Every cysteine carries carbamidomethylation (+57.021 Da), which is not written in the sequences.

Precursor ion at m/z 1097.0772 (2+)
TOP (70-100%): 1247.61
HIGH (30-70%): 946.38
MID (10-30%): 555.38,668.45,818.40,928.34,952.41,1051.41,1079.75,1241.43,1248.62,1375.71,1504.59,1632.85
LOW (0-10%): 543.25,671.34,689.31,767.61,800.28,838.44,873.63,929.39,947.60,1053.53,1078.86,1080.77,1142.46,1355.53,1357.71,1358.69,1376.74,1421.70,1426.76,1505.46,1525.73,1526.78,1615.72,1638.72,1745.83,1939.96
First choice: ASAFALQEQPVVNAVIDDATK(+6), 99%
Formula: C90[13C]6H155N25O33
Protein match: Dihydrolipoyllysine-residue succinyltransferase component of 2-oxoglutarate dehydrogenase complex, mitochondrial (Dlst, Q9D2G2)
Taxon: Mus musculus
Measured neutral mass: 2192.140 Da
Order taken from the database: A1-A5, P10-V11, D17-A19, T20-K21
Ion assignments: 555.38 -> y5, 668.45 -> y6, 838.44 -> y8, 952.41 -> y9, 1051.41 -> y10, 1247.61 -> y12, 1375.71 -> y13, 1504.59 -> y14, 1632.85 -> y15, 1745.83 -> y16, 873.63 -> y16++, 689.31 -> b7, 818.40 -> b8, 946.38 -> b9, 1142.46 -> b11, 1241.43 -> b12, 1355.53 -> b13, 1426.76 -> b14, 1525.73 -> b15, 1638.72 -> b16, 1939.96 -> b19, 1357.71 -> y13-H2O, 1358.69 -> y13-NH3, 1615.72 -> y15-NH3, 543.25 -> b6-H2O, 671.34 -> b7-H2O, 800.28 -> b8-H2O, 928.34 -> b9-H2O, 1248.62 -> y12 isotope, 1376.74 -> y13 isotope, 1505.46 -> y14 isotope, 1526.78 -> b15 isotope

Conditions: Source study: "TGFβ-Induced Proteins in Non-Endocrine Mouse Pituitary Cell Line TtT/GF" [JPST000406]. Sample: Mus musculus. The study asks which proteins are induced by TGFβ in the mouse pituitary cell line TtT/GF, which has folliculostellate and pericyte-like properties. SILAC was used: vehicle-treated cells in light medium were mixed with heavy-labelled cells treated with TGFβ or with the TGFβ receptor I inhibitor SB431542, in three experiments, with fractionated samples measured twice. Experimental condition: strain: TtT/GF; material: cultured cells; silac mix: vehicle (light) and SB431542 TGFβ receptor I inhibitor (heavy); fraction: fraction 2. The peptides come from proteins digested with trypsin. MS instrument: LTQ Orbitrap. Fragment masses are of low resolution, good to about 0.5 m/z.